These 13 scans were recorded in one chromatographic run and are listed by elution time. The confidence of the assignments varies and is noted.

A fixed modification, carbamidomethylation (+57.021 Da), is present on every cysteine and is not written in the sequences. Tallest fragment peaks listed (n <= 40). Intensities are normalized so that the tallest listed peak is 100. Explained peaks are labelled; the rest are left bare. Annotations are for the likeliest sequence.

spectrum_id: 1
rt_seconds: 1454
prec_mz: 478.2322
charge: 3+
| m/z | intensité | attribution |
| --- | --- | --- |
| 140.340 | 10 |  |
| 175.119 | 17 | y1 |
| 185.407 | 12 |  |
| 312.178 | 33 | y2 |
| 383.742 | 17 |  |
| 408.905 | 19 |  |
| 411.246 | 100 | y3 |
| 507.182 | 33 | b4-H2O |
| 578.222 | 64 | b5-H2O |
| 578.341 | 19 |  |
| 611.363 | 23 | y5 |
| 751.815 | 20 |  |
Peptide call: EEEHAPESIVHR
Probability correct: 90%
Calculated monoisotopic mass: 1431.6743 Da | Precursor neutral mass: 1431.675 Da

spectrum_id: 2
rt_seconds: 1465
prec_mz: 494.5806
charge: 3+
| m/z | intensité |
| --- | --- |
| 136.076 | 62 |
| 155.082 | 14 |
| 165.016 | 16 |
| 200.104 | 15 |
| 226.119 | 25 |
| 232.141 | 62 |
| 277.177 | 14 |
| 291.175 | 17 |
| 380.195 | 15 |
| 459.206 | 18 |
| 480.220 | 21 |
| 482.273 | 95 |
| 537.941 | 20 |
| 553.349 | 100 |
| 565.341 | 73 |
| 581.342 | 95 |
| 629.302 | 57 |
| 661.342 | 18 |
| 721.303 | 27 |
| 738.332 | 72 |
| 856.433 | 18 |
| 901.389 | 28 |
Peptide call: none found
Precursor neutral mass: 1480.720 Da

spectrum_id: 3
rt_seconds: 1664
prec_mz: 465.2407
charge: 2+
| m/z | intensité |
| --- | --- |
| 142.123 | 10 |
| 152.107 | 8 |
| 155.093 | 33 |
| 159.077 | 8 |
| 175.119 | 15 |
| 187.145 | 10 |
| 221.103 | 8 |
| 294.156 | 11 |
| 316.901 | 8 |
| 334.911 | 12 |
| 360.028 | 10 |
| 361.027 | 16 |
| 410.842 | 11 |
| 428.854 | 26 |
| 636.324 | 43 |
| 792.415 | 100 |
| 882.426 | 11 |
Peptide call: unassigned
Precursor neutral mass: 928.467 Da

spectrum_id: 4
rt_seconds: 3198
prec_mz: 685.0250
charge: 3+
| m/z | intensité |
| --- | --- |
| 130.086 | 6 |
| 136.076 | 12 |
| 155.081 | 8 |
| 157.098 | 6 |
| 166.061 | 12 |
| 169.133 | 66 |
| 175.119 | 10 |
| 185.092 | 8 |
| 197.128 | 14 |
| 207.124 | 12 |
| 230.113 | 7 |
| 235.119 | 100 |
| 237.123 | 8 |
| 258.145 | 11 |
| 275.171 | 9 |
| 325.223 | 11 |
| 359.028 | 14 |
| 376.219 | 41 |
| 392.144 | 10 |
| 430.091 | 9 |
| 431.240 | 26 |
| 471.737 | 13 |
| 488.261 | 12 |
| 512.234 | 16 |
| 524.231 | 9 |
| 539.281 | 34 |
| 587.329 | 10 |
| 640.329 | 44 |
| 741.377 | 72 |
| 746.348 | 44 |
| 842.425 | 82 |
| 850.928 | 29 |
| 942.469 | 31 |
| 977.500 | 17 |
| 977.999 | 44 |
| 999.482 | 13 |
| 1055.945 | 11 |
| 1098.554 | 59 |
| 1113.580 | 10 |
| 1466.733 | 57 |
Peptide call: no confident match
Precursor neutral mass: 2052.053 Da

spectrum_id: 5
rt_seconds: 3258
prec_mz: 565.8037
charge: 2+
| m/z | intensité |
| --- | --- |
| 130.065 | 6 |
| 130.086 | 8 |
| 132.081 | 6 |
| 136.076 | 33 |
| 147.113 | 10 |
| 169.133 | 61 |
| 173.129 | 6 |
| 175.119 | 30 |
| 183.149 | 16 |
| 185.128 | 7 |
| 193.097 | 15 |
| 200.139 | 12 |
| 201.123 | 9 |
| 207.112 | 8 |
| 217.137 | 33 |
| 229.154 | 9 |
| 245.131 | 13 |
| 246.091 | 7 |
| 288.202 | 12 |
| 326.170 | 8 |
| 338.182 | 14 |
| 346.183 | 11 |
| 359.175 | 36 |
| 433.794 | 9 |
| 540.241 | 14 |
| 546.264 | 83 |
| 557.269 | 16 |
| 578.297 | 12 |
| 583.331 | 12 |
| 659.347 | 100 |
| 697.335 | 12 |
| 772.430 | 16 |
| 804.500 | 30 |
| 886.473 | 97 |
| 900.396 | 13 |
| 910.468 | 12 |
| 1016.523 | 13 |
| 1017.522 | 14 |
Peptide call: no reliable match
Precursor neutral mass: 1129.593 Da

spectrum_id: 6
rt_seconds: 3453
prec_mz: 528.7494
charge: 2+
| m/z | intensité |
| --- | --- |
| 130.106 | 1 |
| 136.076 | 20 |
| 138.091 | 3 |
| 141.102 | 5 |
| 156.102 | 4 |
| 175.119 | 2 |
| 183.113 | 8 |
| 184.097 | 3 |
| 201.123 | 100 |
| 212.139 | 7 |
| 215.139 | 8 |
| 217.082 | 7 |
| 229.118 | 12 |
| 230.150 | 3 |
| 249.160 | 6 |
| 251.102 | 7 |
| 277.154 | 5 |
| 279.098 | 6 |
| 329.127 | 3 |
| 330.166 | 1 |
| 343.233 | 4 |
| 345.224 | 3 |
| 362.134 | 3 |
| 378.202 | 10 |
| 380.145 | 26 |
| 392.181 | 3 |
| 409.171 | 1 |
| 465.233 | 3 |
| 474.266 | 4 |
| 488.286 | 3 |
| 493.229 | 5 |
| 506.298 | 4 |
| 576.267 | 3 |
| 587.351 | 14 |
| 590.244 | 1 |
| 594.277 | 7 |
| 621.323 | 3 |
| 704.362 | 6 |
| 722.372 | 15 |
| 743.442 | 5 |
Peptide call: no reliable match
Precursor neutral mass: 1055.484 Da

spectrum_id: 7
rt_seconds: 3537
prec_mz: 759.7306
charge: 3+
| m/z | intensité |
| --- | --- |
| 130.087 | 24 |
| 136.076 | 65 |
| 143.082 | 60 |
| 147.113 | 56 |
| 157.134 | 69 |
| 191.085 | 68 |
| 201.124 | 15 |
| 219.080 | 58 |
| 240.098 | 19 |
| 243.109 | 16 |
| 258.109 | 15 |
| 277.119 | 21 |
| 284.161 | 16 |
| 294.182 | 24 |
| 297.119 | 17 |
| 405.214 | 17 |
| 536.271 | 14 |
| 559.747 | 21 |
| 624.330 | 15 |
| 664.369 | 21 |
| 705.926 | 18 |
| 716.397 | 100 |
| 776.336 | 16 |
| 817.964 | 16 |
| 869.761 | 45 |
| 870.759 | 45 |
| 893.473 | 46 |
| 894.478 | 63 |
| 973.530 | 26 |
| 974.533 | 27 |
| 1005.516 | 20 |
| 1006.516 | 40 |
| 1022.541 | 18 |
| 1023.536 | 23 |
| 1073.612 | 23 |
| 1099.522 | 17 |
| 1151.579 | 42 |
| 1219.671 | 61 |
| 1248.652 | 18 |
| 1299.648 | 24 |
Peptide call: no reliable match
Precursor neutral mass: 2276.170 Da

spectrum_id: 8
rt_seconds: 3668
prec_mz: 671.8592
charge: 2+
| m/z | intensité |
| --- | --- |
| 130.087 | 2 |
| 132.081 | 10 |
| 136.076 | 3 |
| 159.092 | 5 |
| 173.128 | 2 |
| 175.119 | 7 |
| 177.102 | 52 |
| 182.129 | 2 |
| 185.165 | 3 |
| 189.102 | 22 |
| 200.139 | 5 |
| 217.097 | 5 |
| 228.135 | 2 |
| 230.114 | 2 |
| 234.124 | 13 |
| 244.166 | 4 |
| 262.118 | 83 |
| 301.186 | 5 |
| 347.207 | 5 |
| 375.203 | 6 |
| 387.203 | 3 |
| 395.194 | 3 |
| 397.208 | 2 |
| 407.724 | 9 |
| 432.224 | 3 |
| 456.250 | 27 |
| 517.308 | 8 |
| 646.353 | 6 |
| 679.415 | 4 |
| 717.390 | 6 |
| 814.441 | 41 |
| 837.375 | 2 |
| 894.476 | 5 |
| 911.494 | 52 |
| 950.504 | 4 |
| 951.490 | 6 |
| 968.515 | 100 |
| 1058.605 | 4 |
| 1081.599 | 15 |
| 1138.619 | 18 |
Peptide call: no peptide assigned
Precursor neutral mass: 1341.704 Da

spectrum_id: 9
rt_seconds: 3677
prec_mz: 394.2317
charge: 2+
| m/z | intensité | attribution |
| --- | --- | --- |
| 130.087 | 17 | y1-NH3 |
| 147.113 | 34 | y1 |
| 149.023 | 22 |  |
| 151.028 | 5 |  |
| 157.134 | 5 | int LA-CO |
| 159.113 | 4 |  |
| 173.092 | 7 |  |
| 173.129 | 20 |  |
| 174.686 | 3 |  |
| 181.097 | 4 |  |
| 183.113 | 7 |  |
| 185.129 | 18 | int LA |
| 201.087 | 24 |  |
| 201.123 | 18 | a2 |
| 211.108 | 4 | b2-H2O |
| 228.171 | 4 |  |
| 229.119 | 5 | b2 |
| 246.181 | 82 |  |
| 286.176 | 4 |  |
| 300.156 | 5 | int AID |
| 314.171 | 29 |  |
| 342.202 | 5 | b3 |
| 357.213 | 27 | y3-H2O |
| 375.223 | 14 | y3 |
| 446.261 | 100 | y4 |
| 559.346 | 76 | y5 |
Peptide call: EVLAIDK
Probability correct: 20%
Not ruled out: EVIALDK (prob. 20%)
Precursor neutral mass: 786.449 Da

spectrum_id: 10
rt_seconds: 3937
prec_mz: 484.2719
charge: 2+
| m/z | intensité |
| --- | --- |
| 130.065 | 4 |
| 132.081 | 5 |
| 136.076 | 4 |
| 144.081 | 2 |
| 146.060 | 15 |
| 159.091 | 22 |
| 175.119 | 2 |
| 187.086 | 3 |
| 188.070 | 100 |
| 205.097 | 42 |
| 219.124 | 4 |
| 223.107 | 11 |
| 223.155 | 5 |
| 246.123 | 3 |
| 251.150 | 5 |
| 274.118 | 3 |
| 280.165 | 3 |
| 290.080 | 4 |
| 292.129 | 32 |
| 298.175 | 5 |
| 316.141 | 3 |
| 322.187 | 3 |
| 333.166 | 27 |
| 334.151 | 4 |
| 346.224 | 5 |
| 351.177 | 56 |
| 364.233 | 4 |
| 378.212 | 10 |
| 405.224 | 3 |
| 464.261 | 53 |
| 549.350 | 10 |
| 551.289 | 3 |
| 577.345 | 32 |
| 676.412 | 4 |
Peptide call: not identified
Precursor neutral mass: 966.529 Da

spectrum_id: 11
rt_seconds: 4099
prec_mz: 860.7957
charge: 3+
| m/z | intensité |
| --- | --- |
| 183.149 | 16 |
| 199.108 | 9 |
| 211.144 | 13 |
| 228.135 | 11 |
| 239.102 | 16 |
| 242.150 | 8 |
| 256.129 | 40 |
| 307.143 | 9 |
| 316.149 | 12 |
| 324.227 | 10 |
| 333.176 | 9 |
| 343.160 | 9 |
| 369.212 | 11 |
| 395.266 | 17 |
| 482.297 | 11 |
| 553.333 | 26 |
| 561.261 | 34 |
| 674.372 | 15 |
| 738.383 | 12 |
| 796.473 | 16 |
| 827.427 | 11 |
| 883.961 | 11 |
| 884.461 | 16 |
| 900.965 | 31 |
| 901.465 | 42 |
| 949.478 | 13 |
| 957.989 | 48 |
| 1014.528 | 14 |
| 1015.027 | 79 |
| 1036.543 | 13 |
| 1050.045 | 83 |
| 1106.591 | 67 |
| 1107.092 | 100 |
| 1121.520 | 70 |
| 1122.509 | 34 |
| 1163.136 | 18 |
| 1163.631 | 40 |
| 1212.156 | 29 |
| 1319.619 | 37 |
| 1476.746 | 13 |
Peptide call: none found
Precursor neutral mass: 2579.365 Da

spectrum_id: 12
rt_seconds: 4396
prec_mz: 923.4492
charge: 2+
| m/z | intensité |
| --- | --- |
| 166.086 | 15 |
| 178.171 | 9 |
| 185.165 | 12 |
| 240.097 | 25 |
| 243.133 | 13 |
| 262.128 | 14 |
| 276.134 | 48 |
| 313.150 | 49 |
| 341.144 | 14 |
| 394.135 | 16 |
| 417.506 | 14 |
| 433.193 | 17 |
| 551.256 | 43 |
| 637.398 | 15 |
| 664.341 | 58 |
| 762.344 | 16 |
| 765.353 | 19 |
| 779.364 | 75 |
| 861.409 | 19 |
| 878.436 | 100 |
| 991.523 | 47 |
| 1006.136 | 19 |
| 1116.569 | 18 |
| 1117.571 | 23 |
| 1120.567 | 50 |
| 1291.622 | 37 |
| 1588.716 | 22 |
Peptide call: not identified
Precursor neutral mass: 1844.884 Da

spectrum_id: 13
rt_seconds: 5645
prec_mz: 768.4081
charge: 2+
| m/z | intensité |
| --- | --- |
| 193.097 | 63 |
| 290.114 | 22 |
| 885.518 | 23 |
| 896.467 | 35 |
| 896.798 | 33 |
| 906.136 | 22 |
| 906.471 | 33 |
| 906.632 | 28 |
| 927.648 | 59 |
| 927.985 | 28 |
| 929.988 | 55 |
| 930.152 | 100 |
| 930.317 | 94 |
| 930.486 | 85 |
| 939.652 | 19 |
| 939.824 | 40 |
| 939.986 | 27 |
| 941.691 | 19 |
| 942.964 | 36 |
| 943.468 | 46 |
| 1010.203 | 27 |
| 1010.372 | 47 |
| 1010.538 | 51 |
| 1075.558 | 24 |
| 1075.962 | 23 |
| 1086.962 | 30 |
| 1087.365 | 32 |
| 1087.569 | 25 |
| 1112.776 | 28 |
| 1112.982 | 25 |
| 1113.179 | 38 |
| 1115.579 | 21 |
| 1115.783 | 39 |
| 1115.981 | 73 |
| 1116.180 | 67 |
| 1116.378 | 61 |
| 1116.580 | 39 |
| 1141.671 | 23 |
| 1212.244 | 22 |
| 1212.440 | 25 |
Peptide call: unassigned
Precursor neutral mass: 1534.802 Da

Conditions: Species: Mus musculus. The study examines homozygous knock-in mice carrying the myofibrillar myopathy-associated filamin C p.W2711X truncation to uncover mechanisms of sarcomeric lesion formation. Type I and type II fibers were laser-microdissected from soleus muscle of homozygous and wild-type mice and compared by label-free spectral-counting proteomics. Recorded for this sample: material: soleus muscle fiber sarcoplasm, laser-microdissected; extract: tryptic digest. The digestion used trypsin. Instrument used: Q Exactive.